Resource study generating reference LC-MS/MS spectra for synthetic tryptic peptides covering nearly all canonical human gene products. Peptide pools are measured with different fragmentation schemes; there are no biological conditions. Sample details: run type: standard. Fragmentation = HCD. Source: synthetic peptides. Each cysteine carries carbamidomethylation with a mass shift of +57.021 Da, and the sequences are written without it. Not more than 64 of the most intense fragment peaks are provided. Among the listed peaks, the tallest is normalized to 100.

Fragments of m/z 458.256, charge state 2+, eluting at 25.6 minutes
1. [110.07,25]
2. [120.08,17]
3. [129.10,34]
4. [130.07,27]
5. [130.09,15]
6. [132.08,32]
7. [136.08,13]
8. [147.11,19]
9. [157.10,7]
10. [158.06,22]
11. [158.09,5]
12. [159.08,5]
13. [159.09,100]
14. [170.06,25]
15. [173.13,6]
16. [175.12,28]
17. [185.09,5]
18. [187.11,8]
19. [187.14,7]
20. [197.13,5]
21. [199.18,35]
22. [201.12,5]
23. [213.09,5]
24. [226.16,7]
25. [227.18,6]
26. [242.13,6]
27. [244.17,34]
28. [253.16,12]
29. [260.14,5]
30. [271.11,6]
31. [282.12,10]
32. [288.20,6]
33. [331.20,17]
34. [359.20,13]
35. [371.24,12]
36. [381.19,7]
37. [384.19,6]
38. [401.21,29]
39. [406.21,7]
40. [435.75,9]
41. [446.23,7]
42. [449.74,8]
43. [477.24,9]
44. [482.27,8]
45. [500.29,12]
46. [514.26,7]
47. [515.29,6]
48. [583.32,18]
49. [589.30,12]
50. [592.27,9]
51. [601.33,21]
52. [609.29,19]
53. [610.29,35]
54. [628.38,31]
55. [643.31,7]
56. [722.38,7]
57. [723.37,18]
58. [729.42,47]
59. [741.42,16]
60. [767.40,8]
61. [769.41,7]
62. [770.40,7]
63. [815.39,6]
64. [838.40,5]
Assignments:
159.09 W immonium
729.42 y6
129.10 y1-H2O
628.38 y5
401.21 b3
147.11 y1
130.09 y1-NH3
359.20 y3
371.24 internal TLR
482.27 internal LRPD
449.74 prec-NH3²⁺
769.41 b6
515.29 y4
260.14 a2
Likeliest peptide: WTLRPDK
Estimated probability: 98%
Modifications: none
Formula: C42H66N12O11
Theoretical neutral mass: 914.4974 Da
Bonds covered: 5 of 6
Precursor neutral mass: 914.497 Da
Order taken from the database: P5-D6